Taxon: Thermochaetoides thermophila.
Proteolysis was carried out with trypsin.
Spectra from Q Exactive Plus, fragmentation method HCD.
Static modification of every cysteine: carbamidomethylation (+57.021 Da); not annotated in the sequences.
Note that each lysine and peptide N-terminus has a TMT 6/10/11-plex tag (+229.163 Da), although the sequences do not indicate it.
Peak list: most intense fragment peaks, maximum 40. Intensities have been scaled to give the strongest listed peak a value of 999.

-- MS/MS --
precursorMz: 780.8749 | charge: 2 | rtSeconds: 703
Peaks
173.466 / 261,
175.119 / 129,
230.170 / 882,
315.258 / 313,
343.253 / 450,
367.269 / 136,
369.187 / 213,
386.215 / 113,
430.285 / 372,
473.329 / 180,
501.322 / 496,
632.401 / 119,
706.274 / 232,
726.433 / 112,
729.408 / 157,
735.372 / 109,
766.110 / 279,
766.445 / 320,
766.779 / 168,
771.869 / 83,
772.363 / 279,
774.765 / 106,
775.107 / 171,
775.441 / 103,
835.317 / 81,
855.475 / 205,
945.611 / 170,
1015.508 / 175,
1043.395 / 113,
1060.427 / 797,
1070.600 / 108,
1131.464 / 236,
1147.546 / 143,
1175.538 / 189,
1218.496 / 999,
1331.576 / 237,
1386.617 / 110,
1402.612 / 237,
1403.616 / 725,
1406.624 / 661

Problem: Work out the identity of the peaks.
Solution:
1218.496: y10
230.170: intact tag
1060.427: y8
501.322: b3
343.253: b1
430.285: b2
315.258: a1
772.363: parent-NH3 2+
1131.464: y9
706.274: y5
369.187: y3-NH3
855.475: b6
1175.538: b8
473.329: a3
1015.508: b7
1147.546: a8
175.119: y1
386.215: y3
1043.395: y8-NH3
726.433: b5
771.869: parent-H2O 2+
835.317: y6

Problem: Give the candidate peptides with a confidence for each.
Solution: ISAPQECCPNR [0.99]

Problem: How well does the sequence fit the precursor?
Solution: Calculation gives m/z 780.8766, hence an error of -2.2 ppm.

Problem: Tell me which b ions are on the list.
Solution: b1, b2, b3, b5, b6, b7 and b8.

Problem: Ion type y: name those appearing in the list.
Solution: y1, y3, y5, y6, y8, y9 and y10.

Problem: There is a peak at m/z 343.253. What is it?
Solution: The ion b1 accounts for m/z 343.253: the first residue (I), charge 1+.